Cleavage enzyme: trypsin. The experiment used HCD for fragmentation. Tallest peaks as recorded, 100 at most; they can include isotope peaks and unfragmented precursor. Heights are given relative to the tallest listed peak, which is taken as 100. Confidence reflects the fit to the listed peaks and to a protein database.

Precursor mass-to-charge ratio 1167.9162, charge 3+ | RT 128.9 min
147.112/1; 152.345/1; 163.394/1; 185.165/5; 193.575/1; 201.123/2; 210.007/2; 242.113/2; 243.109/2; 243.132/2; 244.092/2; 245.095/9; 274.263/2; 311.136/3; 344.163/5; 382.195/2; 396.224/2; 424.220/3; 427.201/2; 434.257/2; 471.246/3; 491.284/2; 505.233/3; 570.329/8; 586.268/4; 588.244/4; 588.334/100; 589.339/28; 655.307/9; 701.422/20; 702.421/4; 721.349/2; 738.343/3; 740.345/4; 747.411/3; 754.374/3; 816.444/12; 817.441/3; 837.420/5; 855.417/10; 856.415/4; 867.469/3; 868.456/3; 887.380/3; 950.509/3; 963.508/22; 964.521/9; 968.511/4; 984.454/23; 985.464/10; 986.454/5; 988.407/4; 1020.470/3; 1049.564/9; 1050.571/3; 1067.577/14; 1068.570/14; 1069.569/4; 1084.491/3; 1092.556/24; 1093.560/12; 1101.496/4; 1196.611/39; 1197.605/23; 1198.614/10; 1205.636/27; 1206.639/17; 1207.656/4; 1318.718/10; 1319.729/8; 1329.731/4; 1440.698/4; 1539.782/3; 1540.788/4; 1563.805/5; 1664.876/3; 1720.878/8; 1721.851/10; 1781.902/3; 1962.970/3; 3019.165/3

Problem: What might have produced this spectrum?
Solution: LVPFHC(cam)ITVEPM(ox)VNQGTDEIIEFDIPGSSIK (0.99)

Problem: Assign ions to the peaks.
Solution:
147.112 y1
185.165 a2
201.123 internal TV
242.113 internal PGS
243.109 internal NQ
243.132 internal EI
245.095 internal PM(ox)
344.163 internal PM(ox)V
434.257 y4
471.246 internal DEII
491.284 y5
505.233 internal IEFD
570.329 y6-H2O
586.268 internal PM(ox)VNQ
588.334 y6
589.339 y6 isotope
701.422 y7
702.421 y7 isotope
754.374 b6
816.444 y8
817.441 y8 isotope
867.469 b7
950.509 b8-H2O
963.508 y9
968.511 b8
1049.564 b9-H2O
1050.571 b9-H2O isotope
1067.577 b9
1092.556 y10
1093.560 y10 isotope
1196.611 b10
1197.605 b10 isotope
1198.614 b10 2nd isotope
1205.636 y11
1206.639 y11 isotope
1318.718 y12
1319.729 y12 isotope
1440.698 b12
1539.782 b13
1540.788 b13 isotope
1720.878 y16
1781.902 b15
1962.970 y18

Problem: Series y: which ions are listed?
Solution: y1, y4, y5, y6, y7, y8, y9, y10, y11, y12, y16 and y18.

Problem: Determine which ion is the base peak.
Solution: m/z 588.334 is labelled y6, which refers to the last 6 residues (PGSSIK), charge 1+.

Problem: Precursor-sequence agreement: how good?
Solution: The expected m/z is 1167.9142, making the error +1.7 ppm.

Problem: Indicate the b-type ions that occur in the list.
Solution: b6, b7, b8, b9, b10, b12, b13 and b15.